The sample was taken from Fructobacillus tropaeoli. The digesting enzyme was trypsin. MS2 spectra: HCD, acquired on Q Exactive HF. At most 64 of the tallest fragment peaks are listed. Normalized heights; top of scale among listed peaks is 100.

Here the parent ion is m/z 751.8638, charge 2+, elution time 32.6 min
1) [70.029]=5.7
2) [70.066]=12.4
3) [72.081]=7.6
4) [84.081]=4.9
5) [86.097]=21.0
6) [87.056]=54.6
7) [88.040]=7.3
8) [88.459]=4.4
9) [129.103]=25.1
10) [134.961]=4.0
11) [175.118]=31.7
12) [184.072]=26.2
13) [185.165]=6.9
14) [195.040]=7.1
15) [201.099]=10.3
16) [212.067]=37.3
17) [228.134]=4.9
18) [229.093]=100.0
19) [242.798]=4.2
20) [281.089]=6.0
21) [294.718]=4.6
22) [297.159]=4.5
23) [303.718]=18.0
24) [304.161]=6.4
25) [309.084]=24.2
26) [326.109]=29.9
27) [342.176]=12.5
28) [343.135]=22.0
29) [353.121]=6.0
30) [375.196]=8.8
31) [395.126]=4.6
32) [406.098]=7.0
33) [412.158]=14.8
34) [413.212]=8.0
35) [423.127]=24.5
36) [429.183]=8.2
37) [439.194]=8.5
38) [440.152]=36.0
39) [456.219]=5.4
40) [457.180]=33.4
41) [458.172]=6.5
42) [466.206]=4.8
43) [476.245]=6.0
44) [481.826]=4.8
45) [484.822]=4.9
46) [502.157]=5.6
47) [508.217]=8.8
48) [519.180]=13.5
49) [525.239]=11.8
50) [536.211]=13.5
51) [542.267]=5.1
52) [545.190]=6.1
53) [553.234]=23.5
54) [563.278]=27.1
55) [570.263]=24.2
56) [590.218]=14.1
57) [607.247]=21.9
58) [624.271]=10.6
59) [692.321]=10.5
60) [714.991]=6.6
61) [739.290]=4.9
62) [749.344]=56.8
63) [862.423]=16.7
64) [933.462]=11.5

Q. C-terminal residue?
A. R, arginine.

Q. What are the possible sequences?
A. NNNNLAIGESTAER
P(correct): 0.99

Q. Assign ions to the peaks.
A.
b2 229.09
y7 749.34
a1 87.06
b2-NH3 212.07
b4-NH3 440.15
b4 457.18
y1 175.12
b3-NH3 326.11
y5 563.28
b5 570.26
b5-NH3 553.23
b3 343.14
Imm-L/I 86.10
y8 862.42
int(NNL) 342.18
y9 933.46
b6-NH3 624.27
y6 692.32
a2 201.10
y3 375.20
a4 429.18
int(NNLA) 413.21
y2 304.16
y4 476.25
int(NNNL) 456.22
a5 542.27
int(NL) 228.13

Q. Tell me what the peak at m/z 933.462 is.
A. Peak at m/z 933.462, assigned y9: the last 9 residues (AIGESTAER), charge 1+.

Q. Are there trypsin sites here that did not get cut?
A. No site was missed.

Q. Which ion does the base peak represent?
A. You are looking at b2 at m/z 229.093, which corresponds to the first 2 residues (NN), charge 1+.